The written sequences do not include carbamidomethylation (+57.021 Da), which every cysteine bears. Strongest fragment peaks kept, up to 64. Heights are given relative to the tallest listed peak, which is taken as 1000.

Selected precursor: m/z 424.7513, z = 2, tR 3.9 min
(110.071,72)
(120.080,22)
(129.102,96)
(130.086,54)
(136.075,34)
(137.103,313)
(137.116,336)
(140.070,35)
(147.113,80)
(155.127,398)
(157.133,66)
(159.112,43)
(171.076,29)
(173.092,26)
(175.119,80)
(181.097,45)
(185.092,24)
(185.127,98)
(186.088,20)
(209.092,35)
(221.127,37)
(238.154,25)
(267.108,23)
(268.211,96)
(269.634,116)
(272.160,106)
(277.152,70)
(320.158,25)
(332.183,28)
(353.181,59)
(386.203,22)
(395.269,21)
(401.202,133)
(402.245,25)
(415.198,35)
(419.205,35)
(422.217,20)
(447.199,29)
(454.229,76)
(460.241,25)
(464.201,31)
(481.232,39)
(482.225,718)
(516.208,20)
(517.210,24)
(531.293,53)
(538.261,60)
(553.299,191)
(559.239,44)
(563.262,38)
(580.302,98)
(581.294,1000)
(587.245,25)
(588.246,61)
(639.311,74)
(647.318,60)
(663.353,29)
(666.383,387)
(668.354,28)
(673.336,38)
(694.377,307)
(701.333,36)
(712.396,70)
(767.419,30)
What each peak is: y1 155.127, y2 268.211, b2 238.154, b3 353.181, b4 482.225, b5 581.294, b6 694.377, y1-H2O 137.116, b2-NH3 221.127, a4 454.229, a5 553.299, a6 666.383
Rank 1: AR[Label:13C(6)15N(4)]DEVIK[Label:13C(6)15N(2)]
Certainty: very high
Mods: a heavy SILAC label on R2 and a heavy SILAC label on K7; Theoretical neutral mass: 847.4882 Da; Mass error: -0.2 ppm; Share of listed intensity explained: 57%; Bonds covered: 5 of 6; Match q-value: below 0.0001; Protein: Myosin-10 (MYH10, P35580); Position in protein: 1639-1645

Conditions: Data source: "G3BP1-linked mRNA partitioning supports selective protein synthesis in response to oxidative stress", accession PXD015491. Material from Homo sapiens was analysed. Sample conditions: strain: PC-3; material: cells; extract: streptavidin pull-down of APEX-biotinylated proteins; silac mix: light empty-vector APEX control and heavy APEX-G3BP1. The protease here was trypsin. Tandem mass spectra were obtained on Orbitrap Fusion Lumos by means of HCD fragmentation.